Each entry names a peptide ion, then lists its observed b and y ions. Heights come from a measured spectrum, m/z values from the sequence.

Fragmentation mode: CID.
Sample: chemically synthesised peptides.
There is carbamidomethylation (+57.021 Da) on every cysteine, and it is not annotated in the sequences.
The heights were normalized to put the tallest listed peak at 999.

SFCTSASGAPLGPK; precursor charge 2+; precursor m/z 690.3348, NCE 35
235.1077	38	b2
244.1656	53	y2
301.1870	136	y3
395.1384	97	b3
399.2294	28	y9^2
414.2711	14	y4
493.2693	15	y11^2
496.1860	70	b4
511.3239	849	y5
573.2846	801	y12^2
582.3610	268	y6
583.2181	192	b5
639.3824	807	y7
646.8188	71	y13^2
654.2552	281	b6
726.4145	999	y8
741.2872	213	b7
797.4516	589	y9
798.3087	280	b8
869.3458	417	b9
884.4836	364	y10
966.3986	8	b10
985.5313	382	y11
1079.4827	186	b11
1136.5040	53	b12
1145.5619	74	y12
1233.5569	68	b13

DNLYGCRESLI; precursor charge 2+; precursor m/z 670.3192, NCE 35
230.0771	228	b2
245.1860	86	y2
309.1845	2	y5^2
332.2180	29	y3
343.1612	305	b3
389.1998	2	y6^2
417.7105	12	y7^2
440.1925	11	b7^2
461.2606	91	y4
499.2422	56	y8^2
504.7138	39	b8^2
506.2245	176	b4
548.2299	206	b9^2
555.7842	184	y9^2
563.2460	60	b5
604.7719	999	b10^2
612.8057	114	y10^2
617.3617	180	y5
723.2767	42	b6
777.3923	155	y6
834.4138	985	y7
879.3777	107	b7
997.4772	663	y8
1008.4203	146	b8
1095.4524	273	b9
1110.5612	102	y9
1208.5365	140	b10
1224.6041	1	y10

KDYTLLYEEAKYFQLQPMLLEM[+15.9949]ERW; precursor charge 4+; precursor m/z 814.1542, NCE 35
244.1292	1	b2
311.1658	1	b5^2
319.1418	1	y4^2
361.1983	12	y2
383.6631	2	y5^2
407.1925	3	b3
440.2051	6	y6^2
449.2395	7	b7^2
452.2345	1	b11^3
490.2408	18	y3
496.7471	4	y7^2
513.7607	4	b8^2
555.6118	6	b13^3
562.2674	5	y8^2
578.2820	6	b9^2
598.2979	31	b14^3
610.7938	194	y9^2
621.3243	11	b5
635.9926	40	b15^3
637.2762	35	y4
674.8231	10	y10^2
677.8481	15	b11^2
678.6788	28	b16^3
700.3533	6	y16^3
731.3651	9	y11^2
734.4083	21	b6
743.3675	7	y17^3
754.7099	24	b18^3
759.3798	16	b12^2
766.3188	51	y5
786.3817	21	y18^3
792.4046	26	b19^3
795.3943	14	y12^2
832.9139	36	b13^2
840.7361	3	y19^3
868.9286	3	y13^2
873.1135	9	b21^3
879.4029	50	y6
896.9432	164	b14^2
897.4716	164	b7
949.8080	3	y22^3
950.4602	4	y14^2
953.4853	55	b15^2
965.1395	15	b23^3
992.4870	28	y7
1014.5077	3	y15^2
1017.5146	999	b16^2
1026.5143	7	b8
1042.5048	21	y24^3
1066.0410	3	b17^2
1114.5476	2	y17^2
1123.5275	5	y8
1131.5612	40	b18^2
1155.5569	7	b9
1188.1033	12	b19^2
1220.5802	71	y9
1226.5940	5	b10
1244.6453	11	b20^2
1260.6006	1	y19^2
1348.6388	1	y10
1354.6890	1	b11
1373.6846	1	y21^2
1447.2056	1	b23^2
1461.7229	1	y11
1517.7522	1	b12
1664.8207	1	b13
1792.8793	1	b14
1905.9633	1	b15

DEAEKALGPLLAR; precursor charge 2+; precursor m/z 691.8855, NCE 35
245.0768	112	b2
246.1561	27	y2
316.1139	90	b3
359.2401	22	y3
370.2449	16	y7^2
379.1900	2	b7^2
445.1565	130	b4
456.2271	2	b9^2
469.8109	169	y9^2
472.3242	7	y4
534.3322	55	y10^2
569.3112	413	b11^2
569.3770	413	y5
569.8508	413	y11^2
573.2515	59	b5
604.8297	1	b12^2
626.3984	999	y6
634.3721	347	y12^2
644.2886	235	b6
739.4825	719	y7
757.3727	225	b7
810.5196	881	y8
814.3941	74	b8
911.4469	2	b9
938.6146	231	y9
1024.5310	14	b10
1067.6571	50	y10
1137.6150	30	b11
1138.6942	33	y11
1208.6521	25	b12

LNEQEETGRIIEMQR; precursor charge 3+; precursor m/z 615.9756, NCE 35
175.1190	4	y1
228.1343	68	b2
282.1339	3	y4^2
303.1775	11	y2
338.6760	7	y5^2
357.1768	49	b3
395.2180	6	y6^2
434.2180	45	y3
473.2686	23	y7^2
485.2354	42	b4
501.7793	106	y8^2
529.2491	62	b9^2
552.3032	175	y9^2
563.2606	164	y4
585.7911	76	b10^2
642.3331	36	b11^2
676.3447	80	y5
681.3457	354	y11^2
706.8544	18	b12^2
743.3206	13	b6
745.3750	364	y12^2
772.3747	10	b13^2
789.4287	31	y6
809.8963	999	y13^2
836.4040	14	b14^2
844.3683	9	b7
866.9178	299	y14^2
901.3898	5	b8
945.5298	3	y7
1002.5513	1	y8
1057.4908	8	b9
1103.5990	2	y9
1170.5750	6	b10
1283.6591	2	b11

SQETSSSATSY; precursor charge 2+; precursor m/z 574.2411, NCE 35
182.0812	336	y1
216.0979	171	b2
269.1132	632	y2
345.1405	198	b3
370.1609	559	y3
441.1980	380	y4
446.1881	471	b4
528.2300	805	y5
533.2202	591	b5
615.2620	999	y6
620.2522	716	b6
702.2941	664	y7
707.2842	380	b7
778.3214	766	b8
803.3417	252	y8
879.3690	793	b9
932.3843	90	y9
966.4011	705	b10

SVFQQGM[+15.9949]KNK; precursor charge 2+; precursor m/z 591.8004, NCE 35
187.1077	62	b2
261.1557	102	y2
297.1574	13	y5^2
334.1761	60	b3
361.1867	4	y6^2
389.2507	49	y3
425.2160	50	y7^2
462.2347	46	b4
498.7502	999	y8^2
518.7477	45	b9^2
536.2861	62	y4
548.2844	41	y9^2
647.3148	9	b6
721.3661	141	y6
794.3502	29	b7
849.4247	95	y7
922.4451	46	b8
996.4931	160	y8
1036.4880	86	b9

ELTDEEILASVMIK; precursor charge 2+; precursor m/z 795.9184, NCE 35
243.1339	46	b2
260.1969	97	y2
344.1816	58	b3
381.2331	28	y7^2
391.2374	280	y3
437.7751	17	y8^2
459.2086	67	b4
490.3058	311	y4
502.2964	24	y9^2
577.3378	999	y5
588.2512	146	b5
624.3312	45	y11^2
648.3749	973	y6
674.8550	46	y12^2
717.2938	201	b6
731.3971	139	y13^2
761.4590	885	y7
830.3778	293	b7
874.5430	549	y8
943.4619	460	b8
1003.5856	398	y9
1014.4990	426	b9
1101.5310	202	b10
1132.6282	230	y10
1200.5994	69	b11
1247.6552	211	y11
1331.6399	97	b12
1348.7029	220	y12
1444.7240	173	b13
1461.7869	29	y13

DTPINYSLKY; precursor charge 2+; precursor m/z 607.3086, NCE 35
182.0812	29	y1
217.0819	35	b2
310.1761	47	y2
314.1347	6	b3
337.1814	2	y5^2
423.2602	11	y3
427.2187	21	b4
499.2713	999	y8^2
510.2922	32	y4
516.7717	21	b9^2
541.2617	11	b5
549.7951	10	y9^2
673.3555	21	y5
704.3250	52	b6
787.3985	66	y6
791.3570	7	b7
900.4825	5	y7
904.4411	70	b8
997.5353	162	y8
1032.5360	120	b9

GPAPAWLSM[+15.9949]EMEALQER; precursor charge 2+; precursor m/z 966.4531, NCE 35
304.1616	25	y2
323.1714	3	b4
394.2085	29	b5
432.2201	123	y3
503.2371	2	y8^2
545.3042	109	y4
580.2878	83	b6
616.3413	137	y5
620.2708	12	y10^2
676.8129	16	y11^2
693.3719	145	b7
745.3839	109	y6
769.8525	34	y12^2
780.4039	34	b8
805.3711	7	y13^2
853.8975	999	y14^2
876.4244	81	y7
889.4160	76	y15^2
927.4393	21	b9
937.9424	60	y16^2
1005.4670	50	y8
1056.4819	26	b10
1152.5023	128	y9
1187.5223	35	b11
1239.5344	554	y10
1316.5649	53	b12
1352.6184	268	y11
1387.6021	56	b13
1500.6862	78	b14
1538.6978	104	y12
1609.7349	19	y13
1628.7448	34	b15
1706.7876	32	y14
1757.7874	26	b16
1777.8248	18	y15